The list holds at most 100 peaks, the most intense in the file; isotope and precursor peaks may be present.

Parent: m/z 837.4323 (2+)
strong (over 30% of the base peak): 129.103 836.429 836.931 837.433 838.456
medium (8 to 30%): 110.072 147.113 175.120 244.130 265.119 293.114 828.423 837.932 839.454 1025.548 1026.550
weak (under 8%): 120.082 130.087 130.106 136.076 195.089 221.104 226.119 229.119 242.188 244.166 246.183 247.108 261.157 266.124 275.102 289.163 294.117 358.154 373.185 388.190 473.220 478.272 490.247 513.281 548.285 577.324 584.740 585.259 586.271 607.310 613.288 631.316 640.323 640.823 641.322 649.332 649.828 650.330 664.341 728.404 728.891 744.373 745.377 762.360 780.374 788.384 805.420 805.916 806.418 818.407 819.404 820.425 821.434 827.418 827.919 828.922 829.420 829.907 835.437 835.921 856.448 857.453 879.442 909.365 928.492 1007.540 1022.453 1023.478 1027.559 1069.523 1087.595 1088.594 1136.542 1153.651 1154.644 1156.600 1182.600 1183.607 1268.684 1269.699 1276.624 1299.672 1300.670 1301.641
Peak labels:
y1 +K	147.113
y2 +V	246.183
y4 +TM	478.272
y5 +E	607.310
y6 +H	744.373
y8 +AI	928.492
y9 +P	1025.548
y9^2	513.281
y10 +K	1153.651
y10^2	577.324
y11 +D	1268.684
b2 +EY	293.114
b5 +LDK	649.332
y1-18	129.103
y1-17	130.087
y9-18	1007.540
b2-18	275.102
b3-18	388.190
b5-18	631.316
b11-18^2	640.323
a2	265.119
precursor-18^2	828.423
precursor^2	837.433
internal-PAIHE	548.285
Imm-H	110.072
Imm-Y	136.076
y1-18 M+1	130.106
a2 M+1	266.124
b2 M+1	294.117
b11-18^2 M+1	640.823
b11-18^2 M+2	641.322
b5 M+1	650.330
y6 M+1	745.377
precursor-18^2 M+1	828.922
precursor-18^2 M+2	829.420
precursor^2 M+1	837.932
y9 M+1	1026.550
y9 M+2	1027.559
Top hit: EYLDKPAIHETMVK, 0.70; else EYLDKPALHETMVK, 0.30
The I/L forms fit the peaks equally well.
Precursor neutral mass: 1672.850 Da

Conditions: Peptides were generated by digestion with trypsin. Frag. method: HCD.